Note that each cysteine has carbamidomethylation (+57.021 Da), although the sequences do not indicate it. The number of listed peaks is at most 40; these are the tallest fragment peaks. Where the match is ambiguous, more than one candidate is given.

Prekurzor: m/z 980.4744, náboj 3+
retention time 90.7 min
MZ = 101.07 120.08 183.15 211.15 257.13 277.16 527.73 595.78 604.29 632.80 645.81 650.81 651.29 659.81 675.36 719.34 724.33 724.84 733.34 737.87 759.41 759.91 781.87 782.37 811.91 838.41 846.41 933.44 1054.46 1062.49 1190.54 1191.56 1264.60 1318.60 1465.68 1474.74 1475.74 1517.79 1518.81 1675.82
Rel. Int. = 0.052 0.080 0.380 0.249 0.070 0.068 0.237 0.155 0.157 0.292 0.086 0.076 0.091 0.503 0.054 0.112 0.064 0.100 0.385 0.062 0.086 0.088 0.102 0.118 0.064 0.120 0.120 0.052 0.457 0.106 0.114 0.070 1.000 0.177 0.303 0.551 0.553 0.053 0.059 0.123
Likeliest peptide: PGPHTQDLSEQQFPIPLPYCWLCR
Certainty: 90%
Modified residues: only the fixed ones | Molecular formula: C133H195N35O37S2 | Theoretical neutral mass: 2938.3895 Da | Cleavages seen: 9 of 23 | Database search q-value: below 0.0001 | Protein's organism: Homo sapiens | Observed mass: 2938.401 Da
Ion assignments: y9 1264.60, y11 iso1 1475.74, y11 1474.74, b12++ 659.81, y7 1054.46, int. PI-CO 183.15, b13 1465.68, y9++ 632.80, int. PI 211.15, y7++ 527.73, b12 1318.60, b11++ 595.78, b15 1675.82, b15++ 838.41, b8 846.41, b14++ iso1 782.37, b11 1190.54, b10 1062.49, b14++ 781.87, b13-NH3++ 724.84, b12-NH3++ 651.29, Imm-F 120.08, b12-H2O++ 650.81, int. QQ 257.13, y11++ 737.87, Imm-Q 101.07, b9 933.44

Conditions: Sample: Homo sapiens. Sample conditions: material: tracheal aspirate; clinical group: intubated premature infant with lung injury. The proteins were cleaved with trypsin. Precursors were fragmented using HCD; instrument: Q Exactive.